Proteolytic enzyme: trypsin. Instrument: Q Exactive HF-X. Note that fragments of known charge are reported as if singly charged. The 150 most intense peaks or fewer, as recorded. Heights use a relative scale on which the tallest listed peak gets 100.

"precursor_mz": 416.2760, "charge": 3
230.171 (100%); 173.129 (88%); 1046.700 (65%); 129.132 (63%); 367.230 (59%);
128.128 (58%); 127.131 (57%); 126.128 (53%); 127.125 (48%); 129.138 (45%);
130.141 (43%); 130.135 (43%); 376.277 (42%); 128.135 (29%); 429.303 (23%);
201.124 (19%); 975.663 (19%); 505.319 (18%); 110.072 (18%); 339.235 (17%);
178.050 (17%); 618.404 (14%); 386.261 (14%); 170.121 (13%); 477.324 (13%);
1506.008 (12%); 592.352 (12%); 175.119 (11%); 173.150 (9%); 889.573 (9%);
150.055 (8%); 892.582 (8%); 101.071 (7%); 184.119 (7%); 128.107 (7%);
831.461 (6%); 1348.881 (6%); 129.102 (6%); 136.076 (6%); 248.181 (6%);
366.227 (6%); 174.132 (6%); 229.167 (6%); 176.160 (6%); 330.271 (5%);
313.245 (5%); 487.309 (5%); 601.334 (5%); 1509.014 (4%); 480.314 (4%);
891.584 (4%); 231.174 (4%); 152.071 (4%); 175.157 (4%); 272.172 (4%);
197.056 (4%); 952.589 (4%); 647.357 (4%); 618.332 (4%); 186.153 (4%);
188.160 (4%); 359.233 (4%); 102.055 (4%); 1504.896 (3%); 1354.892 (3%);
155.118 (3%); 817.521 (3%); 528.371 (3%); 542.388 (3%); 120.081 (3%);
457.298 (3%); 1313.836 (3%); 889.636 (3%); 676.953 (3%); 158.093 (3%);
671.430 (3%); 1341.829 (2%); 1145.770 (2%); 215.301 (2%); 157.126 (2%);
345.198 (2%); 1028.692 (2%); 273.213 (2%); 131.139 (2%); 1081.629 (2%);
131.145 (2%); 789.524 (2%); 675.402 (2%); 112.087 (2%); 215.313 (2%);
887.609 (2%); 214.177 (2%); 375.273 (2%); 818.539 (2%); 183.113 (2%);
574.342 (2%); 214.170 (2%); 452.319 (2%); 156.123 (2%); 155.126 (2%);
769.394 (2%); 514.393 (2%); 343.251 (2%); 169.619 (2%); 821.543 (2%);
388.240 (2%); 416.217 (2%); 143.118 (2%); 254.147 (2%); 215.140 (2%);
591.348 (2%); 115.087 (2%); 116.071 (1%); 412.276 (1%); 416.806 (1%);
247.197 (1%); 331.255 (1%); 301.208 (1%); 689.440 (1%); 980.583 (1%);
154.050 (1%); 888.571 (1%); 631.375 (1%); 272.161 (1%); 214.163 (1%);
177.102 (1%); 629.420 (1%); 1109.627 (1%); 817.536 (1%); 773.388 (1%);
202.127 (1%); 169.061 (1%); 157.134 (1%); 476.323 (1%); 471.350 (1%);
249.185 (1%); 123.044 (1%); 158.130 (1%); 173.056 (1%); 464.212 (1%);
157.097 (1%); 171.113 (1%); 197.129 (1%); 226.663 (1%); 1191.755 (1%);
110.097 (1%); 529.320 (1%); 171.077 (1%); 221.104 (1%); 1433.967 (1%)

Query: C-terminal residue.
Residue: lysine (K).

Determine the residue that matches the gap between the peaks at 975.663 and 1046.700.
The gap equals 71.037 and corresponds to alanine (A), which has a residue mass of 71.037.

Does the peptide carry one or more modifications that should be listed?
Reportable modification: yes; a TMT 6/10/11-plex tag on K4 and a TMT 6/10/11-plex tag on K7.

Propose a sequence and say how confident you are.
TVAK[+229.1629]LEK[+229.1629] (firm, 99%)

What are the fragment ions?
{"376.277": "y_1 +K[+229.1629]", "505.319": "y_2 +E", "618.404": "y_3 +L", "975.663": "y_4 +K[+229.1629]", "1046.700": "y_5 +A", "1145.770": "y_6 +V", "201.124": "b_2 +TV", "272.161": "b_3 +A", "629.420": "b_4 +K[+229.1629]", "487.309": "y_2-18", "1028.692": "y_5-18", "183.113": "b_2-18", "254.147": "b_3-18", "173.129": "a_2", "528.371": "int. VAK[+229.1629]", "542.388": "int. AK[+229.1629]L", "671.430": "int. AK[+229.1629]LE", "102.055": "E immonium", "230.171": "cleaved tag", "126.128": "reporter", "127.125": "reporter", "127.131": "reporter", "128.128": "reporter", "128.135": "reporter", "129.132": "reporter", "129.138": "reporter", "130.135": "reporter", "130.141": "reporter", "131.139": "reporter", "131.145": "reporter", "174.132": "a_2 isotope", "202.127": "b_2 isotope", "231.174": "cleaved tag isotope"}

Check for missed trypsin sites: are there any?
n = 1; after K4.

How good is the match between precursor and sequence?
Since the calculated m/z is 416.2760, the error works out to 0.0 ppm.

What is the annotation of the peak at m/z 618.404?
m/z 618.404 is assigned as y_3, that is, the last 3 residues (LEK), charge 1+.

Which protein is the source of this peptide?
Tropomyosin alpha-4 chain (TPM4, P67936), residues 209 to 215.